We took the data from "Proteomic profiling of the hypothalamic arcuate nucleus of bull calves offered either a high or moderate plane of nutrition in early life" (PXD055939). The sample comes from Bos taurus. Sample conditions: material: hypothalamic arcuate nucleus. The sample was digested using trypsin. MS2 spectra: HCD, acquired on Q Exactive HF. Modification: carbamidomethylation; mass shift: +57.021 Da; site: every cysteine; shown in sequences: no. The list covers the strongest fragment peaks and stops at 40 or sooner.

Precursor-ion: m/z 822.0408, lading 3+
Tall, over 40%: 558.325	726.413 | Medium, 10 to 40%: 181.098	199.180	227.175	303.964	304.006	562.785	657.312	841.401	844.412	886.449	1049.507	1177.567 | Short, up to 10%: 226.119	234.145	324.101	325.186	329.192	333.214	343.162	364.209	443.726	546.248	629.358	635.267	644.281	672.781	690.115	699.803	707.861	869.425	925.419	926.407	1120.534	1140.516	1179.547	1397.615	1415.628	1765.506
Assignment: LLEGDEGPNTGGM[+15.9949]GAYCPAPQVSK
Reliability: 0.99
Share of listed intensity explained: 67% | Observed mass: 2463.101 Da | Residues whose order the peaks leave open: E3-E6, G7-N9, T10-G12, G14-A15, P20-Q21, S23-K24
Peak identities: a2 at 199.180, internal-PQ at 226.119, b2 at 227.175, y2 at 234.145, internal-YC at 324.101, internal-PQV at 325.186, y3 at 333.214, y8^2 at 443.726, y5 at 558.325, y6 at 629.358, b6 at 657.312, y7 at 726.413, y8-NH3 at 869.425, y8 at 886.449, b9 at 925.419, y9 at 1049.507, b12 at 1140.516, y11 at 1177.567